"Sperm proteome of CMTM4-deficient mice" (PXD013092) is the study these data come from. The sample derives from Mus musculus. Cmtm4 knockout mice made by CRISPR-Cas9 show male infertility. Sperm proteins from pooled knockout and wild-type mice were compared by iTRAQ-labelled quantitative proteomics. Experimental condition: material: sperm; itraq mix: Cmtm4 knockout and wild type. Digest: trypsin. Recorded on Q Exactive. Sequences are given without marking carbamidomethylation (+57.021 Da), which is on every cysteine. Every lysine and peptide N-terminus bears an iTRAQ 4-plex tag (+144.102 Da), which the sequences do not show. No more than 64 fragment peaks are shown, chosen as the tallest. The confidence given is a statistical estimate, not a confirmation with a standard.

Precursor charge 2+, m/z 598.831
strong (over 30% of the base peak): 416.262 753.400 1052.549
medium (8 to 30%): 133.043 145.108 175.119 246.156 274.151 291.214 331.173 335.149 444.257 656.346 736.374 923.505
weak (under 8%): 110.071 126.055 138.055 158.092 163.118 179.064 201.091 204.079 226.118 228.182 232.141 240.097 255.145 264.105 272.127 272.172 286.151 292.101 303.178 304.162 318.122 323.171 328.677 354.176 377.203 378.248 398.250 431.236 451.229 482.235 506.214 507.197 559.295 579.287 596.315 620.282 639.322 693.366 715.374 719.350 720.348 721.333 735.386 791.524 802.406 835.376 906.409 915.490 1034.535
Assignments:
145.11 → whole tag
158.09 → y1-NH3
175.12 → y1
226.12 → int. PQ
246.16 → a1
274.15 → b1
286.15 → y2-NH3
303.18 → y2
323.17 → int. PPQ
328.68 → y5^2
331.17 → b2
354.18 → int. PQQ
377.20 → y6^2
416.26 → a3
431.24 → y3
444.26 → b3
451.23 → int. PPQQ
482.24 → int. PQQQ
559.30 → y4
579.29 → int. PPQQQ
639.32 → y5-NH3
656.35 → y5
736.37 → y6-NH3
753.40 → y6
923.51 → y8
Possible sequences: {"EGIPPQQQR": "secure, 99%"}
PTMs: only the fixed ones
Chemical formula: C48[13C]3H85N16[15N]O16
Calculated mass: 1195.6431 Da
Share of listed intensity explained: 66%
Bond coverage: 8 of 8
Protein's organism: Mus musculus
Measured neutral mass: 1195.647 Da
Order not shown by the fragments: none